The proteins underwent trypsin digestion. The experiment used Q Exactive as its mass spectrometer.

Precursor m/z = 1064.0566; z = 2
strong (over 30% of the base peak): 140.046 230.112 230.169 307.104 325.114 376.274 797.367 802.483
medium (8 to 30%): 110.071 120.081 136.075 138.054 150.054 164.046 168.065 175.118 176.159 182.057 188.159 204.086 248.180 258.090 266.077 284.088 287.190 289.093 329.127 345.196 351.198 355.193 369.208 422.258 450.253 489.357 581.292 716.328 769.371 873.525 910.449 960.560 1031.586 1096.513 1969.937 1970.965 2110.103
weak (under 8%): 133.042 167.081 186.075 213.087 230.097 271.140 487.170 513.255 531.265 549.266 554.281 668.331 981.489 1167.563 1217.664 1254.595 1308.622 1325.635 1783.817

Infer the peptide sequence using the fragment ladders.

The precursor at m/z 1064.0566 with charge 2+ has a neutral mass of 2126.099 Da.

For the y series, read from the C-terminus and start from water plus a proton (19.018):
y1 376.274: +357.256 = K(+229.16)
y2 489.357: +113.083 = L/I
y? 802.483: +313.126 = an unread stretch
y? 873.525: +71.042 = A
y? 960.560: +87.035 = S
y? 1031.586: +71.026 = A
y? 1217.664: +186.078 = a gap consistent with W, or A + D, or E + G
Delta mass, final y ion to intact peptide (MH+): 909.44 = an unread stretch

b series from the N-terminal end, starting value H+ (1.007):
b1 287.190: +286.183 = G with the terminal +229.16
b2 450.253: +163.063 = Y
b3 581.292: +131.039 = M
b4 668.331: +87.039 = S
b5 797.367: +129.036 = E
b6 910.449: +113.082 = L/I
b7 981.489: +71.040 = A
b8 1096.513: +115.024 = D
b9 1167.563: +71.050 = A
b10 1254.595: +87.032 = S
b11 1325.635: +71.040 = A

From these steps alone: [TMT6plex]-GYMSELADASA{313.126}LK[TMT6plex]. I and L are not distinguished.

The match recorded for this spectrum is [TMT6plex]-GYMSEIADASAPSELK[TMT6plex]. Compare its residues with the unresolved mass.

PSE accounts for the 313.126 gap (calc. 313.127).
The whole peptide comes to 2126.097 Da, against 2126.099 measured.

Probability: 0.99
Peak labels:
230.169: whole tag
376.274: y1
802.483: y5
230.112: internal-ASA
797.367: b5
1096.513: b8
450.253: b2
1031.586: y8
489.357: y2
136.075: immonium Y
581.292: b3
287.190: b1
769.371: a5
910.449: b6
422.258: a2
873.525: y6
960.560: y7
981.489: b7
668.331: b4
1254.595: b10
1325.635: b11
1217.664: y10
1167.563: b9